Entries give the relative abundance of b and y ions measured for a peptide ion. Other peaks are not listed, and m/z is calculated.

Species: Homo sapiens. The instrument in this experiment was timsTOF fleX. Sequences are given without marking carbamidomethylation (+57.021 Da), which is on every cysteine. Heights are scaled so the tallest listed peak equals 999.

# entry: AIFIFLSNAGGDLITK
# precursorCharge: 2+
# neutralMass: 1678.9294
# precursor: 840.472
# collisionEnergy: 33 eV
mz           RA           assignment
======================================
332.1969     689          b3+
445.2809     676          b4+
474.3286     689          y4+
592.3494     999          b5+
646.3770     732          y6+
703.3985     310          y7+
705.4334     380          b6+
774.4356     802          y8+
792.4655     746          b7+
975.5106     338          y10+
1088.5946    281          y11+
1235.6631    605          y12+
1319.6995    141          b13+
1495.8156    281          y14+
//

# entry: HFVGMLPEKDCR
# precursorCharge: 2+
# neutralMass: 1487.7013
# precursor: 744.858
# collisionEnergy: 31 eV
mz           RA           assignment
======================================
285.1346     999          b2+
335.1496     398          y2+
384.2030     230          b3+
450.1765     275          y3+
572.2650     237          b5+
578.2715     165          y4+
685.3490     233          b6+
707.3141     199          y5+
804.3669     446          y6+
911.4444     141          b8+
917.4509     179          y7+
1039.5393    168          b9+
1048.4915    336          y8+
1105.5128    172          y9+
1154.5663    233          b10+
1204.5813    182          y10+
1351.6497    172          y11+
//

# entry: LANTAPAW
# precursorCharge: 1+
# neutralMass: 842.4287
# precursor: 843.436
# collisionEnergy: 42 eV
mz           RA           assignment
======================================
276.1343     282          y2+
299.1714     480          b3+
373.1870     999          y3+
400.2191     685          b4+
444.2242     525          y4+
471.2562     890          b5+
545.2719     717          y5+
568.3090     397          b6+
639.3461     397          b7+
659.3148     384          y6+
730.3519     154          y7+
//